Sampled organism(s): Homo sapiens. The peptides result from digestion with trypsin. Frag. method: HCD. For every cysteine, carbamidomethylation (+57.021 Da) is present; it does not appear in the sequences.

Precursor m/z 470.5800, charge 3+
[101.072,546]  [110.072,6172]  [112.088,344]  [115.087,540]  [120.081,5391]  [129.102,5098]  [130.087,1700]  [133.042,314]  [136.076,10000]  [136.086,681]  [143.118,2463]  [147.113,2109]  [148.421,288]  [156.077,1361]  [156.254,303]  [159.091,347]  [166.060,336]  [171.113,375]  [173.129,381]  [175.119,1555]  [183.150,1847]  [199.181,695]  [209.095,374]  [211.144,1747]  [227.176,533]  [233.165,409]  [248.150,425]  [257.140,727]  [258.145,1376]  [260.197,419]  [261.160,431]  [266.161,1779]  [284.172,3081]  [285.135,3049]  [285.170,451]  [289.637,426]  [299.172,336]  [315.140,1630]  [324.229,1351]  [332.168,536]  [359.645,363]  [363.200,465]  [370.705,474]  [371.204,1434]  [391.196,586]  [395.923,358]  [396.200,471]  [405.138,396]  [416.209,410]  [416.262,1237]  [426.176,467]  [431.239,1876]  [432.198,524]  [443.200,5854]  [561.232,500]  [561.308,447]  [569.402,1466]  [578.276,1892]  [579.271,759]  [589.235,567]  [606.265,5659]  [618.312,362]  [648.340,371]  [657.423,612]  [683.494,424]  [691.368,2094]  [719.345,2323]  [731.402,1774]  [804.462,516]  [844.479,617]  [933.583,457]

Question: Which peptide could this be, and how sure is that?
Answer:
1. [+43.0058]-DRQYLLFFHK (prob. 0.90)

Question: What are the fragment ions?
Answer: {"101.072": "Q immonium", "110.072": "H immonium", "112.088": "R-NH3 immonium", "120.081": "F immonium", "129.102": "y1-H2O+", "130.087": "y1-NH3+", "136.076": "Y immonium", "147.113": "y1+", "199.181": "LL-CO internal", "227.176": "LL internal", "233.165": "LF-CO internal", "257.140": "FH-CO internal", "261.160": "LF internal", "266.161": "y2-H2O+", "284.172": "y2+", "285.135": "FH internal", "315.140": "b2+", "426.176": "b3-NH3+", "431.239": "y3+", "443.200": "b3+", "589.235": "b4-NH3+", "606.265": "b4+", "719.345": "b5+"}

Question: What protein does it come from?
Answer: Calcium uniporter protein, mitochondrial (MCU, Q8NE86), residues 296 to 305.

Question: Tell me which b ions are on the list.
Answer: b2, b3, b4 and b5.

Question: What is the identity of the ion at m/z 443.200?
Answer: At m/z 443.200: b3+, corresponding to the first 3 residues (DRQ), charge 1+.

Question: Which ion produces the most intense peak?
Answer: m/z 136.076 = Y immonium; the immonium ion of tyrosine.